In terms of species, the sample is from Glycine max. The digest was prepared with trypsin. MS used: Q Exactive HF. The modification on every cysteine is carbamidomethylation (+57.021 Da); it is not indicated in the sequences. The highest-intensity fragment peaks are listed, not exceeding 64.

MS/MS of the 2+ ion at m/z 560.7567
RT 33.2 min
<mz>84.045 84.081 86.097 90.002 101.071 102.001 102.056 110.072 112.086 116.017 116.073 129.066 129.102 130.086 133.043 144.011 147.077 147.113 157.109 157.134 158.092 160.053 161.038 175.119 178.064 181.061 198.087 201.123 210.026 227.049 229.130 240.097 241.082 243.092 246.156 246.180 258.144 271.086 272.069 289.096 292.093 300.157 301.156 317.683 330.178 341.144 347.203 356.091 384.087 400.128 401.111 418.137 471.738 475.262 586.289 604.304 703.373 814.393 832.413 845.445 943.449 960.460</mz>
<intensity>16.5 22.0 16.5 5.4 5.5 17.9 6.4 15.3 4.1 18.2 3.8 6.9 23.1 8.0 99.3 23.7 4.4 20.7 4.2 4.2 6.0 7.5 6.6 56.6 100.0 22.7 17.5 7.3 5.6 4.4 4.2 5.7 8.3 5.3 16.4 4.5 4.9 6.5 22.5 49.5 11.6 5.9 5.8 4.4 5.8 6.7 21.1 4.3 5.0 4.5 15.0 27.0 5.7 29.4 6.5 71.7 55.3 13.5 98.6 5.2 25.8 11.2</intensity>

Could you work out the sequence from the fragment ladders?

Since the precursor at m/z 560.7567 has charge 2+, its neutral mass is 1119.499 Da.

Beginning at water plus a proton (19.018), read the y ions from the C-terminus:
y1 175.119: +156.101 = R
y2 246.156: +71.037 = A
y3 347.203: +101.047 = T
y4 475.262: +128.059 = Q
y5 604.304: +129.042 = E
y6 703.373: +99.069 = V
y7 832.413: +129.040 = E
Delta (MH+ - last y): 288.09 = a mass that would fit C(+57.02) + Q

Reading from the N-terminal end, the b series starts at a proton (1.007):
b2 289.096: +288.089 = a mass that would fit C(+57.02) + Q
b3 418.137: +129.041 = E

Result: {288.089}EVEQTAR, incomplete where a mass is shown.

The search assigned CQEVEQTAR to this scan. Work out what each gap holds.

C[Carbamidomethyl]Q weighs 288.089, for the gap of 288.089.
Calculated mass 1119.498 Da; observed 1119.499 Da.

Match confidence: almost certain, 99%
What each peak is:
  84.05 Imm-E-H2O
  101.07 Imm-Q
  102.06 Imm-E
  112.09 Imm-R-NH3
  133.04 a(1)
  157.11 y(1)-H2O
  158.09 y(1)-NH3
  175.12 y(1)
  229.13 y(2)-NH3
  246.16 y(2)
  271.09 b(2)-H2O
  272.07 b(2)-NH3
  289.10 b(2)
  330.18 y(3)-NH3
  347.20 y(3)
  400.13 b(3)-H2O
  401.11 b(3)-NH3
  418.14 b(3)
  471.74 y(8)-H2O(2+)
  475.26 y(4)
  586.29 y(5)-H2O
  604.30 y(5)
  703.37 y(6)
  832.41 y(7)
  943.45 y(8)-NH3